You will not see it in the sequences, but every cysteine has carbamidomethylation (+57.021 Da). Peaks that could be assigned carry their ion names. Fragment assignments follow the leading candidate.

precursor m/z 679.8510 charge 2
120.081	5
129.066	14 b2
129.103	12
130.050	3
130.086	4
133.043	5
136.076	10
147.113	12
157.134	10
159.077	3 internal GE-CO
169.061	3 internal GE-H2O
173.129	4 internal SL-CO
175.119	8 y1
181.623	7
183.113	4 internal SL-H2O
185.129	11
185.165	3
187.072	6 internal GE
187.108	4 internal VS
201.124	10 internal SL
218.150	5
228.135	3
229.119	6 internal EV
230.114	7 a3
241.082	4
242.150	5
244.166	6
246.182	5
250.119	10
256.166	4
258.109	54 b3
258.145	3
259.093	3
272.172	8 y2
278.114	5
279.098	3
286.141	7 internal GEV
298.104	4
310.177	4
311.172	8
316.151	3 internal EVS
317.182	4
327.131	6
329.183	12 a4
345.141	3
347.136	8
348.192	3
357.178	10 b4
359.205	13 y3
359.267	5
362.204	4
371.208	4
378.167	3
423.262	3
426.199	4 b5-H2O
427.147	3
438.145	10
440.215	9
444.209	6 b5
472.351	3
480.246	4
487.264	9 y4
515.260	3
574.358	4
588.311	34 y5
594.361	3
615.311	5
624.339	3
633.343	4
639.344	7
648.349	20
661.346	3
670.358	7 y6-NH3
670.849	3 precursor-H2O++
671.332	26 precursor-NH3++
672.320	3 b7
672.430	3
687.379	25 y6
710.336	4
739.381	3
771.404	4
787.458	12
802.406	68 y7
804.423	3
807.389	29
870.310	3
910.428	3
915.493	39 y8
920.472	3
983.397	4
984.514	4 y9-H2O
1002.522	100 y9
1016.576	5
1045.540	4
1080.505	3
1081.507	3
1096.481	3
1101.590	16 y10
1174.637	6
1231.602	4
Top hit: AGEVSLDVTQSPR 0.99
Modified residues: none | Monoisotopic mass: 1357.6838 Da | Precursor mass error: +2.7 ppm | Matched intensity: 58% | Bond coverage: 11 of 12 | Order taken from the database: A1-G2
Probable co-eluting peptide: QGEEEDAEIIVK, charge 2, m/z 680.34; its peaks: 147.11 (y1), 246.18 (y2), 359.27 (y3), 472.35 (y4), 672.43 (y6), 787.46 (y7), 1045.54 (y9), 1231.60 (y11)

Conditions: The sample comes from Cricetulus griseus. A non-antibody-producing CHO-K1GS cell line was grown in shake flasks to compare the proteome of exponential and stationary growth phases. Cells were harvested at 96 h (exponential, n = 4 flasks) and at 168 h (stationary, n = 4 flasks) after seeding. Conditions of this sample: strain: CHO-K1GS (non-antibody producing); material: cell pellet; medium: CD FortiCHO with 4 mM L-glutamine; treatment: cycloheximide before harvest; dose: 100 µg/ml for 5 min; time: 96 h (exponential phase). Enzyme: trypsin. Acquired on Orbitrap Eclipse with HCD.